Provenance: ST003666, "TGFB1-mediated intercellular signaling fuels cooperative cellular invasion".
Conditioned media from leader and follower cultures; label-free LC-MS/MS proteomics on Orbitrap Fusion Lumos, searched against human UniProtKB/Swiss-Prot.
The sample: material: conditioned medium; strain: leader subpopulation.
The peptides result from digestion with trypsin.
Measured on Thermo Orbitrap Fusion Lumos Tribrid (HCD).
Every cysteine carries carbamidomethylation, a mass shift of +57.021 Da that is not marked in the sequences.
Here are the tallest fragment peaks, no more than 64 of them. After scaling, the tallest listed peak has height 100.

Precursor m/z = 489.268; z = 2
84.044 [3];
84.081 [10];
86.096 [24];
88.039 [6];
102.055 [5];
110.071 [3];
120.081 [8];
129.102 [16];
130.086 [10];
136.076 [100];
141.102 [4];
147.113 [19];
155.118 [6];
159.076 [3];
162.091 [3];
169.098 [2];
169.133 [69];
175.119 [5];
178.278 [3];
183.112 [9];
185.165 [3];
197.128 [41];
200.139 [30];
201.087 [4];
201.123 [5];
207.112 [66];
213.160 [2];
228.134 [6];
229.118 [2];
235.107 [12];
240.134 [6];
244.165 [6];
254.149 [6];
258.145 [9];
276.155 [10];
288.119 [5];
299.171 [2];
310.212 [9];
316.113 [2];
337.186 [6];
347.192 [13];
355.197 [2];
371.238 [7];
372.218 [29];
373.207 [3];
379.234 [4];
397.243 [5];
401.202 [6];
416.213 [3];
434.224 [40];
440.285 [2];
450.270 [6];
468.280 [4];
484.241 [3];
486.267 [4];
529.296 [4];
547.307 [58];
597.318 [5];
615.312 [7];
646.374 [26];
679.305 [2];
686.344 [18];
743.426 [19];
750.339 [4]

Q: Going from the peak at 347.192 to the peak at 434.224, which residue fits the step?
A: The match is serine (S): gap 87.032, residue mass 87.032.

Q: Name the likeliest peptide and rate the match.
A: YAPVISAEK (0.99)

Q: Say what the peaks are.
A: 136.076 [imm. Y]; 169.133 [int(PV-28)]; 207.112 [a2]; 547.307 [y5]; 197.128 [int(PV)]; 434.224 [y4]; 372.218 [y7^2]; 646.374 [y6]; 86.096 [imm. L/I]; 147.113 [y1]; 743.426 [y7]; 129.102 [y1-18]; 347.192 [y3]; 235.107 [b2]; 276.155 [y2]; 130.086 [y1-17]; 84.081 [imm. K-17]; 258.145 [y2-18]; 183.112 [int(IS-18)]; 310.212 [int(PVI)]; 401.202 [int(ISAE)]; 201.123 [int(IS)]; 288.119 [int(SAE)]; 397.243 [int(PVIS)]; 102.055 [imm. E]; 141.102 [int(AP-28)]; 468.280 [int(PVISA)]; 529.296 [y5-18]; 201.087 [int(AE)]; 84.044 [imm. E-18]; 416.213 [y4-18]; 185.165 [int(VI-28)]; 159.076 [int(SA)]; 169.098 [int(AP)]; 213.160 [int(VI)]

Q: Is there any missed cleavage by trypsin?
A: Zero.